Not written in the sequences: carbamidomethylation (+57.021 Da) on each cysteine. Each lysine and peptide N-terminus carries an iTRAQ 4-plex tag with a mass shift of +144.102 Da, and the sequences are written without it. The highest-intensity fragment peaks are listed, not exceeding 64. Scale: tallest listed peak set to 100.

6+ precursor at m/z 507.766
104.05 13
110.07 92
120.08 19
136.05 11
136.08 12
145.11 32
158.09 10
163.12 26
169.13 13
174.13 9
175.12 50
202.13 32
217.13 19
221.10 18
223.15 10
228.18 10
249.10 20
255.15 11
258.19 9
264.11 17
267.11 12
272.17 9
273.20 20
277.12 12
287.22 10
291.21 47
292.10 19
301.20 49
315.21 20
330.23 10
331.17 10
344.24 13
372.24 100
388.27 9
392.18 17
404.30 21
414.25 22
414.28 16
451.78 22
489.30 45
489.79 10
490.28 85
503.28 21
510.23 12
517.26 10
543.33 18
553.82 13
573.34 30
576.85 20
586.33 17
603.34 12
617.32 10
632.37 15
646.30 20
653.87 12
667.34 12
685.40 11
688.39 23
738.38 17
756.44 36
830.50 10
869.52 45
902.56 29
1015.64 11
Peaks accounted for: M immonium 104.05, H immonium 110.07, F immonium 120.08, intact tag 145.11, y1-NH3 158.09, a1 174.13, y1 175.12, b1 202.13, a2 273.20, b2 301.20, a3 344.24, b3 372.24, y7++ 451.78, y5 573.34, y9++ 576.85, y10-NH3++ 632.37, y7 902.56, y8 1015.64
Call: GVAM(+15.99)NPVEHPFGGGNHQHIGKPSTIR - doubtful, 25%; or GVAMNPVEH(+15.99)PFGGGNHQHIGKPSTIR - doubtful, 20%; or GVAMNPVEHPFGGGNH(+15.99)QHIGKPSTIR - doubtful, 20%; or GVAMNP(+15.99)VEHPFGGGNHQHIGKPSTIR - doubtful, 10%; or anything else - doubtful, 25%
The peaks do not settle the modification site.

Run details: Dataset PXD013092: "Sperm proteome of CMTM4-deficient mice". In terms of species, the sample is from Mus musculus. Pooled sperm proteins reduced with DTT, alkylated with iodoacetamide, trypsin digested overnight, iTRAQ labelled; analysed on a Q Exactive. Recorded for this sample: material: sperm; itraq mix: Cmtm4 knockout and wild type. The proteins had been digested by trypsin. The data come from Q Exactive.